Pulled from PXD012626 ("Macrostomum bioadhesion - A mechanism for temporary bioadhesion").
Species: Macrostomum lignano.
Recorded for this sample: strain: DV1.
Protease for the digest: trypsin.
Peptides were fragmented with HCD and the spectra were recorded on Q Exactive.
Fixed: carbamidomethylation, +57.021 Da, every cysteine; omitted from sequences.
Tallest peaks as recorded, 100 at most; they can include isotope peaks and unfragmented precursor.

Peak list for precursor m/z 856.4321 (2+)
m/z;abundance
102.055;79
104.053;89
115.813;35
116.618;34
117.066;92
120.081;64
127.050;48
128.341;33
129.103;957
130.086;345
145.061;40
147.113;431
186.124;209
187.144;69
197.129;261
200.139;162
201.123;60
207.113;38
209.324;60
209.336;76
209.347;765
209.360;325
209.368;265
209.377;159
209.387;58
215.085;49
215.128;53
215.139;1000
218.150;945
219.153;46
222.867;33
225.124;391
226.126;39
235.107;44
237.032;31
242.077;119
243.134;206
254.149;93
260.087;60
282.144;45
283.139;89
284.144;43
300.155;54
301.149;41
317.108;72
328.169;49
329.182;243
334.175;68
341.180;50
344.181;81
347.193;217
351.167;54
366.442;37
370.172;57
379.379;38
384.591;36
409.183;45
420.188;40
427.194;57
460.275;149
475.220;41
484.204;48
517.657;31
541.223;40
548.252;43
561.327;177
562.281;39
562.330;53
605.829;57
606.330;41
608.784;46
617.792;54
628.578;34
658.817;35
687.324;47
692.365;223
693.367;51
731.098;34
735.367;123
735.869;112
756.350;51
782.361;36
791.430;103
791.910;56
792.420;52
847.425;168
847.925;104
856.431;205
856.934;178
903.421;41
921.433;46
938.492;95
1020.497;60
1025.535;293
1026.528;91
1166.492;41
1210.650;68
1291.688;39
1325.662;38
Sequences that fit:
1. ELGSDGKSFVMTLEAK, probability 99%
Theoretical neutral mass: 1710.8498 Da; Bonds covered: 14 of 15
Assigned peaks:
102.055  a1+
104.053  immonium M
117.066  GS-CO internal
120.081  immonium F
127.050  GS-H2O internal
129.103  y1-H2O+
130.086  y1-NH3+
145.061  GS internal
147.113  y1+
186.124  GK internal
200.139  y2-H2O+
201.123  y2-NH3+
207.113  SF-CO internal
215.139  a2+
218.150  y2+
219.153  y2+ 13C
225.124  b2-H2O+
226.126  b2-H2O+ 13C
235.107  SF internal
242.077  GSD-H2O internal
243.134  b2+
260.087  GSD internal
282.144  b3-H2O+
300.155  b3+
301.149  DGK internal
317.108  GSDG internal
329.182  y3-H2O+
334.175  SFV internal
344.181  TLE internal
347.193  y3+
460.275  y4+
475.220  MTLE internal
484.204  b5-H2O+
541.223  b6-H2O+
561.327  y5+
562.330  y5+ 13C
605.829  y11++
606.330  y11++ 13C
617.792  b12-H2O++
687.324  b7+
692.365  y6+
693.367  y6+ 13C
735.367  y14++
735.869  y14++ 13C
756.350  b8-H2O+
791.430  y7+
791.910  y15++
847.425  precursor-H2O++
847.925  precursor-H2O++ 13C
856.431  precursor++
856.934  precursor++ 13C
903.421  b9-H2O+
921.433  b9+
938.492  y8+
1020.497  b10+
1025.535  y9+
1210.650  y11+
1325.662  y12+